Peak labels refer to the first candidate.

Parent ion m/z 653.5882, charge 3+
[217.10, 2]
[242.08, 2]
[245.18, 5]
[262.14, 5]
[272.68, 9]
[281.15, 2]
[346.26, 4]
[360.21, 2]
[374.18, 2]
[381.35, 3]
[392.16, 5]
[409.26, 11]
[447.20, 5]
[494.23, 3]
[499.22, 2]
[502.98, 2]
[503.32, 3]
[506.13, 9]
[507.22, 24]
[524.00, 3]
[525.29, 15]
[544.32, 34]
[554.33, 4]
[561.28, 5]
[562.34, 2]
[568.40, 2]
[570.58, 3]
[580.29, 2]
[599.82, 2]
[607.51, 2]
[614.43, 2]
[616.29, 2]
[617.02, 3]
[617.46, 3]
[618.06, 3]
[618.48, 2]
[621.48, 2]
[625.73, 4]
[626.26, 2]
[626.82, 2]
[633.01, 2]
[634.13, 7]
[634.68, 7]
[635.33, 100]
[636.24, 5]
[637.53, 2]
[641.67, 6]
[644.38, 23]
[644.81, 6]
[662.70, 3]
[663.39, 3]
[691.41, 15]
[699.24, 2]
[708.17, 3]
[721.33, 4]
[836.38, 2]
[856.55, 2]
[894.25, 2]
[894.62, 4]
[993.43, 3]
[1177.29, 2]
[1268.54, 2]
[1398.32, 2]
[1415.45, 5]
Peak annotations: 262.14 y2, 447.20 y4, 544.32 y5, 272.68 y5²⁺, 691.41 y6, 346.26 y6²⁺, 663.39 y12²⁺, 634.13 b6, 721.33 b7, 836.38 b8, 1268.54 b12, 634.68 b12²⁺, 1415.45 b13, 245.18 y2-NH3, 616.29 b6-H2O, 625.73 b12-H2O²⁺, 699.24 b13-H2O²⁺
Suggested sequence: NDEGSMSDTNGC[Carbamidomethyl]FPGQSR [fairly confident]
Theoretical neutral mass: 1957.7531 Da
Cleavages seen: 7 of 17
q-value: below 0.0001
Protein match: Uncharacterized protein (AB1Y20_022078, A0AB34JF42)
Protein's organism: Prymnesium parvum
Precursor neutral mass: 1957.743 Da

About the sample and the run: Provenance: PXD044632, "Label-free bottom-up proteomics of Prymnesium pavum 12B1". The sample was obtained from Prymnesium parvum. The sample: strain: 12B1; material: lyophilized cell pellet; extract: tryptic peptides (urea/SDS lysate). The protease used was trypsin. The peptide ions were fragmented by CID; the mass spectrometer was Orbitrap Fusion. MS2 resolution: low (0.5 m/z tolerance).